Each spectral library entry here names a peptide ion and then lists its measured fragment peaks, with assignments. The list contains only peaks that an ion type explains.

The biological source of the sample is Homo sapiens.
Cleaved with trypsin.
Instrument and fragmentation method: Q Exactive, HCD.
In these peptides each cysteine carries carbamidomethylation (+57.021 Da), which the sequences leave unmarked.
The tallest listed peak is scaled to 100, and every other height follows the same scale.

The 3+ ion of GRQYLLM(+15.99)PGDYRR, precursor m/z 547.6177
(136.076, 15) (imm Y)
(175.119, 22) (y1)
(197.104, 5) (b2-17)
(214.130, 3) (b2)
(239.133, 3) (y3-17^2+)
(247.646, 43) (y3^2+)
(373.684, 6) (y6-17^2+)
(382.196, 20) (y6^2+)
(477.256, 5) (y3-17)
(494.283, 3) (y3)
(505.254, 8) (b4)
(526.284, 100) (precursor-64^3+)
(541.942, 3) (precursor-17^3+)
(590.345, 4) (a5)
(618.337, 22) (b5)
(682.361, 5) (y11-64^2+)
(703.425, 4) (a6)
(714.358, 7) (y11^2+)
(731.420, 15) (b6)
(745.377, 4) (y6-18)
(746.359, 11) (y6-17)
(763.387, 7) (y6)
(1083.564, 9) (b10-64)
Assignment confidence: firm